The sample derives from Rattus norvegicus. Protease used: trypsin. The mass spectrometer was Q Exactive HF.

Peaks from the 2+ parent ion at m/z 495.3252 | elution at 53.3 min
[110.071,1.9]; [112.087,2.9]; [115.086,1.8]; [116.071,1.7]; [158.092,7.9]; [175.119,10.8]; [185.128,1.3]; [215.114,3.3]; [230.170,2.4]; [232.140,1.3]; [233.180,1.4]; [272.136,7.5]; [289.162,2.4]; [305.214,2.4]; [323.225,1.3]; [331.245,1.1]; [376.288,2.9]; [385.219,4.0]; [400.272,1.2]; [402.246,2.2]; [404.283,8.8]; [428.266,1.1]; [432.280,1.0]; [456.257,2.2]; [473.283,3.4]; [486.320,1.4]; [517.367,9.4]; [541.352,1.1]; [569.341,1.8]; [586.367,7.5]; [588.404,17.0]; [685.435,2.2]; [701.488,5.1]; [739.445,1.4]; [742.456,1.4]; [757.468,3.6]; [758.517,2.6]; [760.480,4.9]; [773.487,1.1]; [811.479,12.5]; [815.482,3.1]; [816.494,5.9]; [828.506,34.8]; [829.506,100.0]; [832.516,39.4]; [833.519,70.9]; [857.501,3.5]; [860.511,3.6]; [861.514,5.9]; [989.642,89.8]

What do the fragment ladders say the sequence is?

The precursor appears at m/z 495.3252 with charge 2+; its neutral mass is 988.636 Da.

The y-ion series, read from the C-terminus, with a start of 19.018 (water plus a proton):
y1 175.119: +156.101 = R
y2 232.140: +57.021 = G
y3 289.162: +57.022 = G
y4 402.246: +113.084 = L/I
y5 473.283: +71.037 = A
y6 586.367: +113.084 = L/I
What is left from the last y ion to MH+: 403.28 = V with the terminal +304.21

In the b series, reading runs from the N-terminus and begins at a proton (1.007):
b1 404.283: +403.276 = V with the terminal +304.21
b2 517.367: +113.084 = L/I
b3 588.404: +71.037 = A
b4 701.488: +113.084 = L/I
b5 758.517: +57.029 = G
Mass difference, last b ion to MH+ minus H2O: 213.12 = maybe G + R, or N + V; order not shown

The matching peptide is (+304.21)-VLALGGR; 988.635 Da is its calculated mass. These steps cannot tell L from I.

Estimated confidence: firm
Peak identities:
immonium R-NH3 112.087
y_1-NH3 158.092
y_1 175.119
y_2-NH3 215.114
y_2 232.140
y_3-NH3 272.136
y_3 289.162
intact tag 305.214
a_1 376.288
y_4-NH3 385.219
y_4 402.246
b_1 404.283
y_5-NH3 456.257
y_5 473.283
parent-H2O²⁺ 486.320
b_2 517.367
y_6-NH3 569.341
y_6 586.367
b_3 588.404
b_4 701.488
b_5 758.517
parent 989.642